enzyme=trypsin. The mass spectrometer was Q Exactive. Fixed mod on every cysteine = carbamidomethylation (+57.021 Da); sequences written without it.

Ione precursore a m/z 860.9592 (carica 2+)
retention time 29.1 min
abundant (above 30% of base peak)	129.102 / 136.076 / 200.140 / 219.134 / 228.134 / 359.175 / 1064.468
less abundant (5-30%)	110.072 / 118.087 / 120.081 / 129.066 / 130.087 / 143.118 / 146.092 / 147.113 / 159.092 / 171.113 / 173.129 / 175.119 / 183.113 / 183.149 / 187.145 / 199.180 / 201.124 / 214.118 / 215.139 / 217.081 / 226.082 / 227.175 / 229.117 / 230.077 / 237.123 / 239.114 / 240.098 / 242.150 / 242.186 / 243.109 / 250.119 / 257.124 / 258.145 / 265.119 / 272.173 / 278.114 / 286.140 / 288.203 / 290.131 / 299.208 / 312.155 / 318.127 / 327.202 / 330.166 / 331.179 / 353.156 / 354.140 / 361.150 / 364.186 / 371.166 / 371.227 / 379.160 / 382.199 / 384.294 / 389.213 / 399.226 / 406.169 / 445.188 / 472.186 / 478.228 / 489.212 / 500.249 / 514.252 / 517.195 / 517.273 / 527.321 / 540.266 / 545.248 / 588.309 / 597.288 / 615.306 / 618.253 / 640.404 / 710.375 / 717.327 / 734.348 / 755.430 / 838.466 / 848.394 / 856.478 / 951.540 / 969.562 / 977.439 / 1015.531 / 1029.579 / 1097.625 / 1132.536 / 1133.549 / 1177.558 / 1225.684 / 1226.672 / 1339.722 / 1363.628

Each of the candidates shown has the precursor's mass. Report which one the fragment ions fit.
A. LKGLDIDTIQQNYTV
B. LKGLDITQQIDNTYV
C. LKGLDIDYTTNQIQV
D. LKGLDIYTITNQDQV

Option A: LKGLDIDTIQQNYTV. b and y ions matched to peaks: 13 for A, 9 for B, 6 for C and 5 for D.

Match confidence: 0.99
Assigned peaks: y1 118.087, immonium Y 136.076, y2-H2O 201.124, y2 219.134, b2 242.186, internal GLD 286.140, b3 299.208, internal IDT-H2O 312.155, internal IDT 330.166, internal NYT-H2O 361.150, y3-H2O 364.186, internal QQN 371.166, internal NYT 379.160, y3 382.199, internal GLDI 399.226, y4-H2O 478.228, b5 527.321, b6 640.404, y6-H2O 734.348, b7 755.430, b8-H2O 838.466, b8 856.478, b9 969.562, b10 1097.625, b11 1225.684, b12 1339.722